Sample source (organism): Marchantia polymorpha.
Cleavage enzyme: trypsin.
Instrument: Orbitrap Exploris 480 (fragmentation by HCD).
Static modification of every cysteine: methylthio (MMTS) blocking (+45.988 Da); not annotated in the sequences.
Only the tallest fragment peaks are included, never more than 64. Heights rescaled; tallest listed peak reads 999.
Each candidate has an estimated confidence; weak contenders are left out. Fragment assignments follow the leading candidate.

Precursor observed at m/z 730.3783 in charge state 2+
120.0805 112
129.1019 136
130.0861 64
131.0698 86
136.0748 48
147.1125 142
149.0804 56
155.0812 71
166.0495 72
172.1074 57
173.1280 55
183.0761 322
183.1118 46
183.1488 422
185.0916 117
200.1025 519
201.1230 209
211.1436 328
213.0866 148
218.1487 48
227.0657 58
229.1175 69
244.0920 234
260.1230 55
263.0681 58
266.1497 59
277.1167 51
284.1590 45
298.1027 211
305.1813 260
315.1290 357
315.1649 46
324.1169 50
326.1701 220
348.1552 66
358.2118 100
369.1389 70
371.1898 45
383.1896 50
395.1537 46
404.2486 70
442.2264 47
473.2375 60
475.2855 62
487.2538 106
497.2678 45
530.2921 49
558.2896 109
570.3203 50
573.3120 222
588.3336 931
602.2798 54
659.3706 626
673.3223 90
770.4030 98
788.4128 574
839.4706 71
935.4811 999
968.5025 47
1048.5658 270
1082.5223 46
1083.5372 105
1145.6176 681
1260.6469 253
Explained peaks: 147.11 y1 | 218.15 y2 | 305.18 y3 | 404.25 y4 | 588.33 y6 | 659.37 y7 | 788.41 y8 | 935.48 y9 | 1048.57 y10 | 1145.62 y11 | 573.31 y11++ | 1260.65 y12 | 200.10 b2 | 315.13 b3 | 129.10 y1-H2O | 130.09 y1-NH3 | 201.12 y2-NH3 | 570.32 y6-H2O | 770.40 y8-H2O | 183.08 b2-NH3 | 298.10 b3-NH3 | 395.15 b4-NH3 | 172.11 a2 | 183.15 PL-CO internal | 185.09 PS internal | 211.14 PL internal | 213.09 DP internal | 244.09 QD internal | 266.15 PSV-H2O internal | 277.12 FE internal | 284.16 PSV internal | 326.17 DPL internal | 348.16 FEA internal | 358.21 PLF internal | 371.19 PSVS internal | 442.23 PSVSA internal | 473.24 DPLF internal | 487.25 PLFE internal | 558.29 PLFEA internal | 120.08 immonium F
Candidate sequences:
#1 AQDPLFEAPSVSAK (0.90)
Monoisotopic mass: 1458.7355 Da | Precursor error: +4.5 ppm